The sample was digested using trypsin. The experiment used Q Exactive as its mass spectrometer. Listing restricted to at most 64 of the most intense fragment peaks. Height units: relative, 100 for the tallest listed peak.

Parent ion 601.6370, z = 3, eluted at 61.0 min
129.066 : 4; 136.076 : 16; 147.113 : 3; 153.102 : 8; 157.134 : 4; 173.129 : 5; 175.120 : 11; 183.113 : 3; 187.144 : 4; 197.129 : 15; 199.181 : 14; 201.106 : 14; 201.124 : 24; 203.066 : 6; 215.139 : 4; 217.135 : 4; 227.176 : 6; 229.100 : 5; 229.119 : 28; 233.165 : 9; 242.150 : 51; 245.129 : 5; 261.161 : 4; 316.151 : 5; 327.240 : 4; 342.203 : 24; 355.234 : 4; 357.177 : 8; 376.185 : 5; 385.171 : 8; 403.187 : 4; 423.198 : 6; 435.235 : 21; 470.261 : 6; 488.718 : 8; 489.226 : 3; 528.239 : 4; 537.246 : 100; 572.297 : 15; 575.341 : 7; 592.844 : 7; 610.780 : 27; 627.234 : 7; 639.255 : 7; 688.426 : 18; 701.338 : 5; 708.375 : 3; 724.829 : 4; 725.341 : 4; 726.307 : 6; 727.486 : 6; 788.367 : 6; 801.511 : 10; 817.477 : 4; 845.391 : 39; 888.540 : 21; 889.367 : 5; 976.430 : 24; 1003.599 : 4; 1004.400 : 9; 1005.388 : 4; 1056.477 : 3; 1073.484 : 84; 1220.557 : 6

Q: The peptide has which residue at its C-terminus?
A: Arginine [R].

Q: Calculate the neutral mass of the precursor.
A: M = (m/z − 1.00728) × 3 = 1801.889 Da.

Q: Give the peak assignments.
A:
175.12 → y1
435.24 → y3
572.30 → y4
701.34 → y5
788.37 → y6
845.39 → y7
423.20 → y7^2
976.43 → y8
488.72 → y8^2
1073.48 → y9
537.25 → y9^2
1220.56 → y10
610.78 → y10^2
724.83 → y12^2
129.07 → b2
242.15 → b3
355.23 → b4
470.26 → b5
528.24 → y9-H2O^2
327.24 → a4
199.18 → int. LL-CO
201.11 → int. PM-CO
201.12 → int. LD-CO
217.14 → int. FP-CO
227.18 → int. LL
229.10 → int. PM
229.12 → int. LD
233.17 → int. LF-CO
245.13 → int. FP
261.16 → int. LF
342.20 → int. LLD
376.19 → int. DLF
639.26 → int. PMGSEH
136.08 → Y immonium
489.23 → y8^2 iso1
725.34 → y12^2 iso1

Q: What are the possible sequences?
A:
  GALLDLFPMGSEHPYR	99%

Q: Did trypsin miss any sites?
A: No.

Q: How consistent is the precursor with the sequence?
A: By calculation the m/z is 601.6347, which means an error of +3.9 ppm.

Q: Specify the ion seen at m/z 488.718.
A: The peak at m/z 488.718 is the ion y8^2, which here means the last 8 residues (MGSEHPYR), charge 2+.